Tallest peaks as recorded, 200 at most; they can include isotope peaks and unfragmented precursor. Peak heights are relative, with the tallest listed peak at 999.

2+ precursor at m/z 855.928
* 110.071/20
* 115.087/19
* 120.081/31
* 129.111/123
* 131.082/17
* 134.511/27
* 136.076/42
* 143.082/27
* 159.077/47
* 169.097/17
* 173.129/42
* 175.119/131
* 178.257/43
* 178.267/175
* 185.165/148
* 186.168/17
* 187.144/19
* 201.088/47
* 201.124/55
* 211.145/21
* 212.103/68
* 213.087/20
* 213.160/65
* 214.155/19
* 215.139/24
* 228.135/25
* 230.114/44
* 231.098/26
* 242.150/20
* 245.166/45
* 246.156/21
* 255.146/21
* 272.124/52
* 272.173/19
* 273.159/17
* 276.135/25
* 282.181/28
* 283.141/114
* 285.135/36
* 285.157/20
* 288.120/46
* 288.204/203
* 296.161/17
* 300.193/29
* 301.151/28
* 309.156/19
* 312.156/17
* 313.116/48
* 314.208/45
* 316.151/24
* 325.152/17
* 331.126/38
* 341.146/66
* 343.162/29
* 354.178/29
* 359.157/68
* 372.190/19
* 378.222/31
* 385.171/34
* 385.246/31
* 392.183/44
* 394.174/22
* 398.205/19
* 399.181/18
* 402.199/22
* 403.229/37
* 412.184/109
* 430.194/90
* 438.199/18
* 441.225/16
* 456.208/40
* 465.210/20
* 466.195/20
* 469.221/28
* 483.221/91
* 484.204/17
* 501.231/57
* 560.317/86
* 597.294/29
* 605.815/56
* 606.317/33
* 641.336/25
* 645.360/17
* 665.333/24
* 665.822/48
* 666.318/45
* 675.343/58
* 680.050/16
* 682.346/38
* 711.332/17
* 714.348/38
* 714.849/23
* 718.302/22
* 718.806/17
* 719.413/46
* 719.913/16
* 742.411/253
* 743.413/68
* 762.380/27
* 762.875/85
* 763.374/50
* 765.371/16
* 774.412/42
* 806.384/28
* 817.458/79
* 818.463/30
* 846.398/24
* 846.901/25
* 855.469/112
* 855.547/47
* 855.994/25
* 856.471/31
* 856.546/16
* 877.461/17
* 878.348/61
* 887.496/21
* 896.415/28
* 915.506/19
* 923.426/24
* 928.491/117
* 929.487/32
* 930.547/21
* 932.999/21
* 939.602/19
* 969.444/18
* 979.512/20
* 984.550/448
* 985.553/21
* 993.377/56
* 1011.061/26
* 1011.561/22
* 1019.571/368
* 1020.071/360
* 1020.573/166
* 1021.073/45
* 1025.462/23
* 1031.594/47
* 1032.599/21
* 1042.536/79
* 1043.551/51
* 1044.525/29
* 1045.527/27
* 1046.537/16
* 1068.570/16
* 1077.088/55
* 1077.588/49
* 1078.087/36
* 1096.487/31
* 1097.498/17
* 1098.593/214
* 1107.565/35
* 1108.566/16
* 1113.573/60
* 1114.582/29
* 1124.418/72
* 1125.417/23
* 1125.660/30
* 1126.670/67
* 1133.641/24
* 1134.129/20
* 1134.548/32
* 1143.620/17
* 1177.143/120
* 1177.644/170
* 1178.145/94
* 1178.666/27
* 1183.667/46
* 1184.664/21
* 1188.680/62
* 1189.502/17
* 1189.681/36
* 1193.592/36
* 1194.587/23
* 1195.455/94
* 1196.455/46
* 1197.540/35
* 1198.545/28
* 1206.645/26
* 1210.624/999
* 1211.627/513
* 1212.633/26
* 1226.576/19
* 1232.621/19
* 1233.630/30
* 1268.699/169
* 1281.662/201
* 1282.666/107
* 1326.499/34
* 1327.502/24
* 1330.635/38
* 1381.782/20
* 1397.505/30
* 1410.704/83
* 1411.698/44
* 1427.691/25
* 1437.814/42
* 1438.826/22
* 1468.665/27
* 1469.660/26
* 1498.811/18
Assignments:
| m/z | ion |
|---|---|
| 175.119 | y1 |
| 288.204 | y2 |
| 403.229 | y3 |
| 645.360 | y5 |
| 742.411 | y6 |
| 928.491 | y7 |
| 1042.536 | y8 |
| 1113.573 | y9 |
| 1210.624 | y10 |
| 605.815 | y10 2+ |
| 1281.662 | y11 |
| 641.336 | y11 2+ |
| 1410.704 | y12 |
| 143.082 | b2 |
| 230.114 | b3 |
| 301.151 | b4 |
| 430.194 | b5 |
| 501.231 | b6 |
| 969.444 | b10 |
| 1193.592 | y10-NH3 |
| 212.103 | b3-H2O |
| 283.141 | b4-H2O |
| 412.184 | b5-H2O |
| 483.221 | b6-H2O |
| 115.087 | a2 |
| 273.159 | a4 |
| 402.199 | a5 |
| 272.124 | internal AEA |
| 288.120 | internal SAE |
| 354.178 | internal APAN |
| 359.157 | internal ASAE |
| 469.221 | internal PANW |
| 606.317 | y10 2+ 13C |
| 743.413 | y6 13C |
| 929.487 | y7 13C |
| 1114.582 | y9 13C |
| 1194.587 | y10-NH3 13C |
| 1211.627 | y10 13C |
| 1212.633 | y10 13C2 |
| 1282.666 | y11 13C |
| 1411.698 | y12 13C |
Putative IDs:
1) AASAEAPANWPLEDIR (confidence 99%)
Calculated monoisotopic mass: 1709.8373 Da; Intensity explained: 36%; Bonds covered: 13 of 15; From protein: Alpha-mannosidase protein (RHE_PF00487, Q2JYF9); Protein positions: 4-19; Protein's organism: Rhizobium etli; Neutral mass: 1709.841 Da; Specificity: one end was not made by the enzyme; Residues the ladder does not order: L12-E13

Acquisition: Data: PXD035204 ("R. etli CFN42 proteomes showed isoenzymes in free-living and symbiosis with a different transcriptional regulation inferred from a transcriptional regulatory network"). The sample originates from Rhizobium etli CFN 42. Sample details: strain: CFN42; material: free-living cells; setting: free-living culture; time: 6 h growth; medium: minimal medium with ammonium chloride and succinate. Proteolysis: trypsin. Instrument: LTQ (fragmentation by HCD).